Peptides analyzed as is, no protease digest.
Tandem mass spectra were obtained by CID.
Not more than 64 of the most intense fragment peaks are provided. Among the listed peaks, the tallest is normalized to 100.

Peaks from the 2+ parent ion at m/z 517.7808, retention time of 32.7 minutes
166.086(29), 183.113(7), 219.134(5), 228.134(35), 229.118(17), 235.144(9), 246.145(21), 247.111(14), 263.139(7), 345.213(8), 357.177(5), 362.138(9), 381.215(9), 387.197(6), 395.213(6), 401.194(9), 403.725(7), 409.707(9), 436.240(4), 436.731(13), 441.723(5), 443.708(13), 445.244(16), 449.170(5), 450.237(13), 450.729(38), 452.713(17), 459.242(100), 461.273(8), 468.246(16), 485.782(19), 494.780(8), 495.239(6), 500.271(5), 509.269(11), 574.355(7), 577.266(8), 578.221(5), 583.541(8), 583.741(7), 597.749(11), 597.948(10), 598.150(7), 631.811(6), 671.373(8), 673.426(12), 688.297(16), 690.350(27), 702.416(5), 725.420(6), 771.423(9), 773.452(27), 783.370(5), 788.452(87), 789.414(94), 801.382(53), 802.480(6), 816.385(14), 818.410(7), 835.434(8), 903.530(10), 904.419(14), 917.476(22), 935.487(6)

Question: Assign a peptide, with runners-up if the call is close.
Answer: VM[+15.9949]DSKIVQV
ID confidence: 0.99

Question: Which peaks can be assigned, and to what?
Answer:
m/z 459.242: b8(2+)
m/z 789.414: b7
m/z 788.452: y7
m/z 450.729: b8-NH3(2+)
m/z 228.134: y2-H2O
m/z 690.350: b6
m/z 917.476: b8
m/z 246.145: y2
m/z 485.782: precursor-CH4SO(2+)
m/z 229.118: y2-NH3
m/z 468.246: y8(2+)
m/z 247.111: b2
m/z 450.237: b8-H2O(2+)
m/z 673.426: y6
m/z 509.269: precursor-NH3(2+)
m/z 771.423: y7-NH3
m/z 362.138: b3
m/z 345.213: y3
m/z 577.266: b5
m/z 183.113: b2-CH4SO
m/z 395.213: b7(2+)
m/z 725.420: b7-CH4SO
m/z 935.487: y8
m/z 449.170: b4

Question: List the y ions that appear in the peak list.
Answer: y2, y3, y6, y7 and y8.

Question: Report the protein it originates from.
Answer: Importin subunit alpha-5 (KPNA1, P52294), residues 434 to 442 (shared; other genes: 2).

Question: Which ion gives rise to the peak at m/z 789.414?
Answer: You are looking at b7 at m/z 789.414, which corresponds to the first 7 residues (VMDSKIV), charge 1+.